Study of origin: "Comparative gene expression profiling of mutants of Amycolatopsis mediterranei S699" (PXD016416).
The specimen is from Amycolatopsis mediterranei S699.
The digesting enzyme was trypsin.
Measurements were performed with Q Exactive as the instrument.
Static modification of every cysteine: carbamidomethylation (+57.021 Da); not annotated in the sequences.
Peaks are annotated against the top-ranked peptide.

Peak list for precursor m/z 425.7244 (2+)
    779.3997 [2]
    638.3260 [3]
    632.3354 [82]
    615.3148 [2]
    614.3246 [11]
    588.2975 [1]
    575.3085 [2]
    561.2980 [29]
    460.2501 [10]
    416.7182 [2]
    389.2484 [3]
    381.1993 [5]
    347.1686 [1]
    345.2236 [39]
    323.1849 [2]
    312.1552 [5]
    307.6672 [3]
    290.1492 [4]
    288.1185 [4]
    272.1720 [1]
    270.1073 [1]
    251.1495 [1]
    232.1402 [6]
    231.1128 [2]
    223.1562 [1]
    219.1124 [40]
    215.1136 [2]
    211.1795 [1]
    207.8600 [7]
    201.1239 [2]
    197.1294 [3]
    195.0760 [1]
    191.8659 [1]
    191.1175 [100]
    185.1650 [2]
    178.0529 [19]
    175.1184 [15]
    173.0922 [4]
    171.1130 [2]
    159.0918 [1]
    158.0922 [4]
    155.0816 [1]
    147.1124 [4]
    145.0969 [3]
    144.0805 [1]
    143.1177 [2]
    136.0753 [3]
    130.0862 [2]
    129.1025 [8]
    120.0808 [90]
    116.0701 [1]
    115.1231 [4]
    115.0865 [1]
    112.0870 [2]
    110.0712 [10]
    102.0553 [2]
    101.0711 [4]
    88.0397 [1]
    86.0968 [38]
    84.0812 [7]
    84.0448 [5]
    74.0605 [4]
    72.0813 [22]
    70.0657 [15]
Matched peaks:
191.1175,a2+
120.0808,imm(F)
632.3354,y6+
219.1124,b2+
345.2236,y3+
86.0968,imm(L/I)
561.2980,y5+
175.1184,y1+
614.3246,y6-H2O+
460.2501,y4+
232.1402,y2+
381.1993,y7-H2O++
74.0605,imm(T)
288.1185,int(ATD)
158.0922,y1-NH3+
290.1492,b3+
173.0922,int(AT)
145.0969,int(AT-CO)
307.6672,y6-H2O++
171.1130,int(LG)
215.1136,y2-NH3+
779.3997,y7+
143.1177,int(LG-CO)
112.0870,imm(R-NH3)
416.7182,p-H2O++
270.1073,int(ATD-H2O)
155.0816,int(AT-H2O)
88.0397,imm(D)
Matches:
- AFATDLGR: confident
Mods: none
Theoretical neutral mass: 849.4345 Da
Share of listed intensity explained: 77%
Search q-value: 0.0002
Protein: Thioesterase involved in non-ribosomal peptide synthesis (RAM_31955, A0A9R0UBH0)
Protein's organism: Amycolatopsis mediterranei
Measured neutral mass: 849.434 Da